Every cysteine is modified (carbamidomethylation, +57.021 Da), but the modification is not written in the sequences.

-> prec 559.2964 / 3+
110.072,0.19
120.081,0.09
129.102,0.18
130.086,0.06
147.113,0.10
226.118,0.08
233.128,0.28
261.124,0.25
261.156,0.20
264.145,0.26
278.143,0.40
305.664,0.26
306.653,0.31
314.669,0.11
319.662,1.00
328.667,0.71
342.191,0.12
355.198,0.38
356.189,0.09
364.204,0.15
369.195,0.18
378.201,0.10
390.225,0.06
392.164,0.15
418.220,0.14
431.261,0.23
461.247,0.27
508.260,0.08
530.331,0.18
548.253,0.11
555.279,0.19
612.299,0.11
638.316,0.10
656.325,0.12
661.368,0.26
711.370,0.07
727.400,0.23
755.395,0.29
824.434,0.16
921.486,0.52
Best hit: RNFHTVPYMVGINK
Estimated probability: 0.99
Alternatives: none found
Chemical formula: C76H118N22O19S; Calculated monoisotopic mass: 1674.8664 Da; Precursor mass error: +0.6 ppm; Bond coverage: 10 of 13; Source protein: Liver carboxylesterase 1 (CES1, P23141)
Assigned peaks:
110.072,0.19 [imm(H)]
120.081,0.09 [imm(F)]
129.102,0.18 [y1-H2O]
130.086,0.06 [y1-NH3]
147.113,0.10 [y1]
226.118,0.08 [unassigned]
233.128,0.28 [int PY-CO]
261.124,0.25 [int PY]
261.156,0.20 [y2]
264.145,0.26 [unassigned]
278.143,0.40 [b4++]
305.664,0.26 [unassigned]
306.653,0.31 [unassigned]
314.669,0.11 [unassigned]
319.662,1.00 [b5-H2O++]
328.667,0.71 [b5++]
342.191,0.12 [unassigned]
355.198,0.38 [unassigned]
356.189,0.09 [unassigned]
364.204,0.15 [unassigned]
369.195,0.18 [b6-H2O++]
378.201,0.10 [b6++]
390.225,0.06 [a3]
392.164,0.15 [int PYM]
418.220,0.14 [b3]
431.261,0.23 [y4]
461.247,0.27 [y8++]
508.260,0.08 [b8++]
530.331,0.18 [y5]
548.253,0.11 [int PYMVG]
555.279,0.19 [b4]
612.299,0.11 [unassigned]
638.316,0.10 [b5-H2O]
656.325,0.12 [b5]
661.368,0.26 [y6]
711.370,0.07 [unassigned]
727.400,0.23 [a6]
755.395,0.29 [b6]
824.434,0.16 [y7]
921.486,0.52 [y8]

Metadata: The sample was taken from Homo sapiens. The sample: method: Q Exactive, LC-MS/MS. Fragmented using HCD.